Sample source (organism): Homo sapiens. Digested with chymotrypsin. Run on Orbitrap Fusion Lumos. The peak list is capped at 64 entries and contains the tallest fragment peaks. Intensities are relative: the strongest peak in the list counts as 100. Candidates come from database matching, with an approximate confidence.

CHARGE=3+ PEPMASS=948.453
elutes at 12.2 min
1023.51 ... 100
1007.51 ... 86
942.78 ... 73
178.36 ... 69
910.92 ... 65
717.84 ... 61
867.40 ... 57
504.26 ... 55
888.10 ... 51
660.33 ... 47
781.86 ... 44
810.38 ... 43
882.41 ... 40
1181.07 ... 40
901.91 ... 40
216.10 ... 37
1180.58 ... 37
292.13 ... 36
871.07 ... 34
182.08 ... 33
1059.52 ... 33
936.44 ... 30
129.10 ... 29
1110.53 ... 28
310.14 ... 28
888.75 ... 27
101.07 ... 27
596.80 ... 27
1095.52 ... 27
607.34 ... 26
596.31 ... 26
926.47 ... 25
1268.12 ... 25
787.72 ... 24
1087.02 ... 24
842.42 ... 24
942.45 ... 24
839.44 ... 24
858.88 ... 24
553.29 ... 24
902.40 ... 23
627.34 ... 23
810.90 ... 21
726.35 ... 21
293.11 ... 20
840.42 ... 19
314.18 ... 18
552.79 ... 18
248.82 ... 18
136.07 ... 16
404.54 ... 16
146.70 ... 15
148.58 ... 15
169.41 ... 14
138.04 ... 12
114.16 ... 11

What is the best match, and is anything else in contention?
GGKAHRGTQNPSQDQGNSPSGKGISSQY (99%)

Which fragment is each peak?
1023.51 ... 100 y10
1007.51 ... 86 b10
942.78 ... 73 precursor-NH3^3
178.36 ... 69 none
910.92 ... 65 b18^2
717.84 ... 61 b14^2
867.40 ... 57 b17^2
504.26 ... 55 b10^2
888.10 ... 51 none
660.33 ... 47 b13^2
781.86 ... 44 b15^2
810.38 ... 43 b16^2
882.41 ... 40 none
1181.07 ... 40 none
901.91 ... 40 b18-H2O^2
216.10 ... 37 int. SQ
1180.58 ... 37 b24^2
292.13 ... 36 y2-H2O
871.07 ... 34 none
182.08 ... 33 y1
1059.52 ... 33 none
936.44 ... 30 none
129.10 ... 29 none
1110.53 ... 28 y11
310.14 ... 28 y2
888.75 ... 27 none
101.07 ... 27 immonium Q
596.80 ... 27 b12^2 M+1
1095.52 ... 27 b22^2
607.34 ... 26 b6
596.31 ... 26 b12^2
926.47 ... 25 y9
1268.12 ... 25 none
787.72 ... 24 none
1087.02 ... 24 b22-NH3^2
842.42 ... 24 none
942.45 ... 24 precursor-H2O^3
839.44 ... 24 y8
858.88 ... 24 b17-NH3^2
553.29 ... 24 b11^2 M+1
902.40 ... 23 b18-NH3^2
627.34 ... 23 none
810.90 ... 21 none
726.35 ... 21 none
293.11 ... 20 y2-NH3
840.42 ... 19 none
314.18 ... 18 b4
552.79 ... 18 b11^2
248.82 ... 18 none
136.07 ... 16 immonium Y
404.54 ... 16 none
146.70 ... 15 none
148.58 ... 15 none
169.41 ... 14 none
138.04 ... 12 none
114.16 ... 11 none

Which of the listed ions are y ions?
y1, y2, y8, y9, y10 and y11.

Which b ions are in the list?
b4, b6, b10, b11, b12, b13, b14, b15, b16, b17, b18, b22 and b24.